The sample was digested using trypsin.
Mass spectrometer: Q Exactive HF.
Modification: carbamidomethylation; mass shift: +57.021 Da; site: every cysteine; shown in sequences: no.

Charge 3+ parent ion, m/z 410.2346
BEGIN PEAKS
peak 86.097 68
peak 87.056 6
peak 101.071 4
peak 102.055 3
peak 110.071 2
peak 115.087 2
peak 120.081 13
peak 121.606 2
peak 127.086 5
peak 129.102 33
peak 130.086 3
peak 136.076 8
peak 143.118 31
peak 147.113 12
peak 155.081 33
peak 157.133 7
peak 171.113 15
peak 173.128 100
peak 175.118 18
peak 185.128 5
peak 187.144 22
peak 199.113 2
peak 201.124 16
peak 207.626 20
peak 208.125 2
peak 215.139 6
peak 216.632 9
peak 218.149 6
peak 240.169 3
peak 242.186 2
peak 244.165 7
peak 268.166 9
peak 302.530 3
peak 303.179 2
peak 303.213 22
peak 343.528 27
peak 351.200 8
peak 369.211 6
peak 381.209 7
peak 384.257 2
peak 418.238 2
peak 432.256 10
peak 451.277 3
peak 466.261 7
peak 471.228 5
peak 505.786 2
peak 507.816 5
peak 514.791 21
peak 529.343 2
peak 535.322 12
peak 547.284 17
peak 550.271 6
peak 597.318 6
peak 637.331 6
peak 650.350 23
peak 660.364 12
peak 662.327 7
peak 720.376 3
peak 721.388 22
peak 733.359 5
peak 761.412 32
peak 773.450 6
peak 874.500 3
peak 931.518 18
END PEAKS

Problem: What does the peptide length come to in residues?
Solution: Length: 11 residues.

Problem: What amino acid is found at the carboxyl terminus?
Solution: Lysine (K).

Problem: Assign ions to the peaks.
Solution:
- y1, 147.11
- y3, 432.26
- y3^2, 216.63
- y4, 547.28
- y8, 931.52
- y8^2, 466.26
- y9^2, 514.79
- y9^3, 343.53
- b2, 201.12
- y1-H2O, 129.10
- y1-NH3, 130.09
- y3-H2O^2, 207.63
- y9-H2O^2, 505.79
- a2, 173.13
- immonium L/I, 86.10
- immonium E, 102.06

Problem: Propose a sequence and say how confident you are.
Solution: VTPLIASDREK (0.90)